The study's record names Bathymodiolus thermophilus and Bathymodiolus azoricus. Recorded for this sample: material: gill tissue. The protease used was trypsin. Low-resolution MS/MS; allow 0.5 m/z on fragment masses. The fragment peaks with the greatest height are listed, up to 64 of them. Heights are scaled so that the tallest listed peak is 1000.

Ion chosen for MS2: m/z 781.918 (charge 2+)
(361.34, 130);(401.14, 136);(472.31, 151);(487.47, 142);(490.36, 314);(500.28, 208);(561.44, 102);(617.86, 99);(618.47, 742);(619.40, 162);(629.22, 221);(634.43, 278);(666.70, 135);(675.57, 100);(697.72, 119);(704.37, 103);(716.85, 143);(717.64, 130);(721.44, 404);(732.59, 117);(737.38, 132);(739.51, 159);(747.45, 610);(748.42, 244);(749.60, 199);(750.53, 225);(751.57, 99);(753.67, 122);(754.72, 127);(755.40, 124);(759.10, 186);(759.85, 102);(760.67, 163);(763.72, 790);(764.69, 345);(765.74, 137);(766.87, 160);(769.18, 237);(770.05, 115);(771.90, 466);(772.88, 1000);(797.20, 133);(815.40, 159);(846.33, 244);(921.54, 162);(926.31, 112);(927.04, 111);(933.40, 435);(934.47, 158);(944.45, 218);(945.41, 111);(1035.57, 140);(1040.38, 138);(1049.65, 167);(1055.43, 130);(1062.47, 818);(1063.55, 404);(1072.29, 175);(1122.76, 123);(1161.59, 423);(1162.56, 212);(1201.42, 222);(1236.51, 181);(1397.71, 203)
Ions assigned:
- 487.47: y4
- 634.43: y5
- 721.44: y6
- 921.54: y8
- 1035.57: y9
- 1122.76: y10
- 1236.51: y11
- 675.57: y12(2+)
- 732.59: y13(2+)
- 704.37: y6-17
- 500.28: a5
- 772.88: precursor-18(2+)
Peptide call: VNINSNSLSFAQLR (good)
Modifications: none | Theoretical neutral mass: 1561.8213 Da | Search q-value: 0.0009 | Precursor neutral mass: 1561.821 Da | Residues the ladder does not order: S7-L8, A11-R14